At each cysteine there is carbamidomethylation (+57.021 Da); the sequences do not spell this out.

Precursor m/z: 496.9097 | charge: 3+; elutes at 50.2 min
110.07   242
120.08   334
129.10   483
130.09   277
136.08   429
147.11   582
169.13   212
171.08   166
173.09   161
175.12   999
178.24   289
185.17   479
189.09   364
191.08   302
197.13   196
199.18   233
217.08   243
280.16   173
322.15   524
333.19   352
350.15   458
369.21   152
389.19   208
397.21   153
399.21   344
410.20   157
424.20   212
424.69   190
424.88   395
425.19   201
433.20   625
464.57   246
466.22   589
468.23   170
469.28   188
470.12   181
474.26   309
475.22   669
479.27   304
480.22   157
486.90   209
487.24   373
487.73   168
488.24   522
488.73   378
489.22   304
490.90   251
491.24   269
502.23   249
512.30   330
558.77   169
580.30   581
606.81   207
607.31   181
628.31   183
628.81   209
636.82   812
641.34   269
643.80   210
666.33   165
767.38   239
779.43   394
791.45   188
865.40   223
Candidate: SEGVIPLNELSHR with a calcium ion in place of two protons (+37.947 Da); the site is not settled 0.90
Peaks accounted for:
110.07   242 = H immonium
120.08   334 = ?
129.10   483 = ?
130.09   277 = ?
136.08   429 = ?
147.11   582 = ?
169.13   212 = ?
171.08   166 = ?
173.09   161 = ?
175.12   999 = y1
178.24   289 = ?
185.17   479 = ?
189.09   364 = a2
191.08   302 = ?
197.13   196 = ?
199.18   233 = ?
217.08   243 = b2
280.16   173 = ?
322.15   524 = ?
333.19   352 = ?
350.15   458 = ?
369.21   152 = ?
389.19   208 = ?
397.21   153 = ?
399.21   344 = y3
410.20   157 = ?
424.20   212 = ?
424.69   190 = ?
424.88   395 = y11 3+
425.19   201 = ?
433.20   625 = ?
464.57   246 = ?
466.22   589 = ?
468.23   170 = ?
469.28   188 = ?
470.12   181 = ?
474.26   309 = ?
475.22   669 = ?
479.27   304 = ?
480.22   157 = ?
486.90   209 = ?
487.24   373 = ?
487.73   168 = ?
488.24   522 = ?
488.73   378 = ?
489.22   304 = ?
490.90   251 = parent-H2O 3+
491.24   269 = parent-NH3 3+
502.23   249 = y8 2+
512.30   330 = y4
558.77   169 = y9 2+
580.30   581 = ?
606.81   207 = ?
607.31   181 = ?
628.31   183 = y11-NH3 2+
628.81   209 = y11-NH3 2+ isotope
636.82   812 = y11 2+
641.34   269 = ?
643.80   210 = ?
666.33   165 = ?
767.38   239 = ?
779.43   394 = ?
791.45   188 = ?
865.40   223 = ?

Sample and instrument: In terms of species, the sample is from Moorella thermoacetica ATCC 39073. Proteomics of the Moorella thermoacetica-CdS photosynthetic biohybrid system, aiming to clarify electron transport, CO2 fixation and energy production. Experimental condition: strain: ATCC 39073. Peptides were generated by digestion with trypsin. Precursors were fragmented using HCD; instrument: Orbitrap Fusion Lumos.